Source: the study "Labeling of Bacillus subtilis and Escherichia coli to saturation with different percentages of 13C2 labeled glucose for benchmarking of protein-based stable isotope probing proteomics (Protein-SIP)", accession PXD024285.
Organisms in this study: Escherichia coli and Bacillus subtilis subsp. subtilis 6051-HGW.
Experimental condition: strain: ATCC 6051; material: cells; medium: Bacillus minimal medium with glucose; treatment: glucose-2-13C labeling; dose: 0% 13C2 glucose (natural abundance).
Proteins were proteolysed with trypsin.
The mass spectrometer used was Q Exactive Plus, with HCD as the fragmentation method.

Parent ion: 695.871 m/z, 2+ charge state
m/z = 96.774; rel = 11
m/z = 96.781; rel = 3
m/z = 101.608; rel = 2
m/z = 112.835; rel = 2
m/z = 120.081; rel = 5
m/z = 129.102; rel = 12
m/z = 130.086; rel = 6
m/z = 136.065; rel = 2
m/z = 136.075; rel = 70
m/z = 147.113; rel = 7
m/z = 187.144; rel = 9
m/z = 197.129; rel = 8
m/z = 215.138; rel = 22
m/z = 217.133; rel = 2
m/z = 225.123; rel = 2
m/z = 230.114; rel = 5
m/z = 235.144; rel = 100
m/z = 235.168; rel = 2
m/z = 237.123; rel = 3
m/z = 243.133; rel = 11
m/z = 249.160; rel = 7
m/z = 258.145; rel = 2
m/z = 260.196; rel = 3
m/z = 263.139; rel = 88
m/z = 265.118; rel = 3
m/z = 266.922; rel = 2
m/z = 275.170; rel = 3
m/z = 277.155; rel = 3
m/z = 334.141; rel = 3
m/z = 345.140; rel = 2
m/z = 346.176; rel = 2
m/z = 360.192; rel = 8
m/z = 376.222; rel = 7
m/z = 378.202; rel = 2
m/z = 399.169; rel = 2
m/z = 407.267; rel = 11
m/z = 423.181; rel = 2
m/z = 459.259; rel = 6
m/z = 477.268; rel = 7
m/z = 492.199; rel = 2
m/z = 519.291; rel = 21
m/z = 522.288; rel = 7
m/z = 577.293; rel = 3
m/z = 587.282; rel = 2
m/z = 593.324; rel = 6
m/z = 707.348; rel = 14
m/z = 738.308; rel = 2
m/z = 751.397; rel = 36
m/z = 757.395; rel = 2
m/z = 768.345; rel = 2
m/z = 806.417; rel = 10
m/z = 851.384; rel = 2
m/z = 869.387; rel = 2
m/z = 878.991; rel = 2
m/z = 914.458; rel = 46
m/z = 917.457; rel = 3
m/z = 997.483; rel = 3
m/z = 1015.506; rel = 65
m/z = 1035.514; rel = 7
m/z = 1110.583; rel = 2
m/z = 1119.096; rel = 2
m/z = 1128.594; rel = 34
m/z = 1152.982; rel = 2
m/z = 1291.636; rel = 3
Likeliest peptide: VYITYGTADFLK
Estimated probability: 90%
Modified residues: none
Formula: C67H99N13O19
Intensity explained: 83%
Bond coverage: 10 of 11
Species: Bacillus subtilis
Measured neutral mass: 1389.727 Da
Order not fixed by the main ion series: G6-T7
Fragment annotation: 120.081 Imm-F, 129.102 y1-18, 130.086 y1-17, 136.075 Imm-Y, 147.113 y1, 187.144 int. IT-28, 197.129 int. IT-18, 215.138 int. IT, 230.114 int. GTA, 235.144 a2, 237.123 int. TY-28, 249.160 int. YI-28, 260.196 y2, 263.139 b2, 265.118 int. TY, 277.155 int. YI, 334.141 int. ADF, 345.140 int. GTAD, 360.192 int. YIT-18, 376.222 b3, 378.202 int. YIT, 407.267 y3, 459.259 b4-18, 477.268 b4, 522.288 y4, 593.324 y5, 751.397 y7, 914.458 y8, 997.483 y9-18, 1015.506 y9, 1110.583 y10-18, 1128.594 y10, 1291.636 y11